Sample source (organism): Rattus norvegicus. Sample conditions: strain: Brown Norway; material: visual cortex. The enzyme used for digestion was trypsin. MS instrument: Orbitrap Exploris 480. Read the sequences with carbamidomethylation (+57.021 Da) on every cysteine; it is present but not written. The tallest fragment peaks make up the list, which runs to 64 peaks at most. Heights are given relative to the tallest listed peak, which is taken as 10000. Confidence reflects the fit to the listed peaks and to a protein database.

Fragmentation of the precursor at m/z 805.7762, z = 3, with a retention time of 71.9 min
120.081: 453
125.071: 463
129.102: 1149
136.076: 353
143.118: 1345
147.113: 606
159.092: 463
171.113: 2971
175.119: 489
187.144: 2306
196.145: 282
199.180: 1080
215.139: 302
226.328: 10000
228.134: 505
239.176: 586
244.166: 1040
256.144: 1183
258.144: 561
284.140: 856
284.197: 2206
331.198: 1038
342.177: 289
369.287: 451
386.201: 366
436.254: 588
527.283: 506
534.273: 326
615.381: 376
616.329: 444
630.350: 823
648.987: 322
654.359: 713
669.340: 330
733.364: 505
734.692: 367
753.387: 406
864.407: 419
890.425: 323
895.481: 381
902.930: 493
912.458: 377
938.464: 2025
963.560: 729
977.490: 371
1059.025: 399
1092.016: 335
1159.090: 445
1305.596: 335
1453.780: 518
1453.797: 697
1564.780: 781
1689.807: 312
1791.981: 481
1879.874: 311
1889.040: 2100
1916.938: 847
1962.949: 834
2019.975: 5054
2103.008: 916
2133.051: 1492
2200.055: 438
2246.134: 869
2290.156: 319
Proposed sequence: GLENLPPLQPQQHPVLPVPGER (prob. 90%)
Mass error: -0.1 ppm | Share of listed intensity explained: 17% | Backbone bonds with an ion: 7 of 21 | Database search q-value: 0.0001 | Protein: Methionine--tRNA ligase, cytoplasmic (Mars1, D3Z941) | Residues the ladder does not order: G1-L2, E3-L5, P7-Q9, P10-H13, P14-L16, P17-E21
Fragment ions: 175.119 y1+ | 654.359 y6+ | 963.560 y9+ | 1453.797 y13+ | 1791.981 y16+ | 1889.040 y17+ | 171.113 b2+ | 527.283 b5+ | 143.118 a2+
Looks chimeric with: VALIGSPVDLTYRYDHLGDSPK/3 at m/z 806.09, with 147.113 y1+ | 244.166 y2+ | 284.197 b3+ | 331.198 y3+ | 616.329 y6+ | 753.387 y7+ | 1564.780 y13+ | 1962.949 y17+ | 2019.975 y18+ | 2133.051 y19+ | 2246.134 y20+